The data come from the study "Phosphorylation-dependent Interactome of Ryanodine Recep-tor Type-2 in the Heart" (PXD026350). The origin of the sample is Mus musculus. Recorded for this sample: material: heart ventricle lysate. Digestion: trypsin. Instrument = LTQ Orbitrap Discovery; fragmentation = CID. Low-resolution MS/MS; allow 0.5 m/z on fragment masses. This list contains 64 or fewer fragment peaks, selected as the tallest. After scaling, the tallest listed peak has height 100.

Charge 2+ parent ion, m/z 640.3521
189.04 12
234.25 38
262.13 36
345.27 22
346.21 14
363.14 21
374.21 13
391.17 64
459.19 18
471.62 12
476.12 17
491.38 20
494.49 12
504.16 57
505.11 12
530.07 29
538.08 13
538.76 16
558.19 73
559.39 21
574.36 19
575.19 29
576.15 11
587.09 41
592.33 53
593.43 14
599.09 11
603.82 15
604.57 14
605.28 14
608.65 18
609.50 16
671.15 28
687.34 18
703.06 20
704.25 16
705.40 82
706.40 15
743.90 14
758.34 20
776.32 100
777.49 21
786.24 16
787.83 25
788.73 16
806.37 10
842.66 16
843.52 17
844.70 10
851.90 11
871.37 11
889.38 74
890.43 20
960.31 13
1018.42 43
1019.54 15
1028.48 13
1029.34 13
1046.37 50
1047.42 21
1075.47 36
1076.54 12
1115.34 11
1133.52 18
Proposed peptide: [+57.0215]-FGELALTKESK
Estimated confidence: fairly high, 90%
Other possibilities: -
Modifications: carbamidomethylation on the N-terminus; Theoretical neutral mass: 1278.6820 Da; Precursor error: +6.0 ppm; Intensity explained: 59%; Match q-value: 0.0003; Protein: Trifunctional enzyme subunit alpha, mitochondrial (Hadha, Q8BMS1); Position in protein: 327-337; Protein's organism: Mus musculus; Residues the ladder does not order: K8-E9
Assignments:
234.25	y2+
491.38	y4+
592.33	y5+
705.40	y6+
776.32	y7+
889.38	y8+
1018.42	y9+
1075.47	y10+
262.13	b2+
391.17	b3+
504.16	b4+
575.19	b5+
1046.37	b9+
1133.52	b10+
687.34	y6-H2O+
758.34	y7-H2O+
1028.48	b9-H2O+
476.12	a4+
363.14	y3+ or a3+
505.11	b4+ isotope
576.15	b5+ isotope
593.43	y5+ isotope
706.40	y6+ isotope
777.49	y7+ isotope
890.43	y8+ isotope
1019.54	y9+ isotope
1047.42	b9+ isotope
1076.54	y10+ isotope